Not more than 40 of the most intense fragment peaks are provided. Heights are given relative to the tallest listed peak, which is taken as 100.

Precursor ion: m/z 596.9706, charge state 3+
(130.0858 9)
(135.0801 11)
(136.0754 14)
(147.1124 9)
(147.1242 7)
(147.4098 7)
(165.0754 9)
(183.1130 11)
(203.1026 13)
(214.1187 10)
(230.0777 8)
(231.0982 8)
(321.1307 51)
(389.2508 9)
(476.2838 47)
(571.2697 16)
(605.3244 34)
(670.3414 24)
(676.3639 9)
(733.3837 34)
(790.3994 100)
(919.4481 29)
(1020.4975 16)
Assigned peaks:
389.2508: y3 +LTR
476.2838: y4 +S
605.3244: y5 +E
676.3639: y6 +A
733.3837: y7 +G
790.3994: y8 +G
919.4481: y9 +E
1020.4975: y10 +T
571.2697: b5
670.3414: b6 +V
203.1026: int(TE-28)
214.1187: int(NV)
230.0777: int(DN)
231.0982: int(TE)
Sequence: LEDNVVVTEGGAESLTR
Confidence: very strong, 99%
Error: -0.1 ppm; Intensity explained: 74%; Cleavages seen: 10 of 16; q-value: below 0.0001; Species: Chlamydomonas reinhardtii

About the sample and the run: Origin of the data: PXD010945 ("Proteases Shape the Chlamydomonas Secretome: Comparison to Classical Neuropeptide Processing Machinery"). Biological source: Chlamydomonas reinhardtii. Sample details: material: soluble secretome of mating gametes; extract: SDS-PAGE gel slice, tryptic digest. Protein digestion was performed with trypsin. Instrument for these spectra: Orbitrap Fusion.